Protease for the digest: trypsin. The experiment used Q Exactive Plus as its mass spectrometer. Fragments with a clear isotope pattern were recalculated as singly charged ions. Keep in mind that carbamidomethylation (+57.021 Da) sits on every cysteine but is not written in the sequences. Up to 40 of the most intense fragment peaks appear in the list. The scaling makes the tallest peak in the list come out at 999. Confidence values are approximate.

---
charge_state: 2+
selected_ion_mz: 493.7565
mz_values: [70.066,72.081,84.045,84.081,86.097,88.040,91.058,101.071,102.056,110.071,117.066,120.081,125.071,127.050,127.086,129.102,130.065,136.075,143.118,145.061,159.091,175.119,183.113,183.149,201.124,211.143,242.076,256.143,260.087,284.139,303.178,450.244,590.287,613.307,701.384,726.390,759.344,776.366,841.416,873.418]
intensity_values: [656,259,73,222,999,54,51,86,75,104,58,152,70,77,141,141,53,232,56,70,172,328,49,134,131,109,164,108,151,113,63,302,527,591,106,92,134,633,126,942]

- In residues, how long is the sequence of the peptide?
  A total of 9 residues.

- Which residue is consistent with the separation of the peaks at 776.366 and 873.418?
  Gap: 97.052 | Match: proline (P) | Residue mass: 97.053

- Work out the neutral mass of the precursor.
  M = (m/z − 1.00728) × 2 = 985.498 Da.

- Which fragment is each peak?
  - 175.12: y1+ +R
- 590.29: y6+
- 776.37: y7+ +W
- 873.42: y8+ +P
- 211.14: b2+ +LP
- 759.34: y7-NH3+
- 183.15: a2+
- 117.07: internal-GS-CO
- 127.05: internal-GS-H2O
- 145.06: internal-GS
- 256.14: internal-PW-CO
- 284.14: internal-PW
- 70.07: imm. P
- 84.05: imm. E-H2O
- 86.10: imm. L/I
- 102.06: imm. E
- 159.09: imm. W

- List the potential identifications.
  LPWGSAAER
P(correct): 0.98

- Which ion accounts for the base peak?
  That peak, m/z 86.097, is imm. L/I: the immonium ion of leucine or isoleucine.

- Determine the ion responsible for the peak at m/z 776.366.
  Ion: y7+. m/z: 776.366. Corresponds to the last 7 residues (WGSAAER), charge 1+.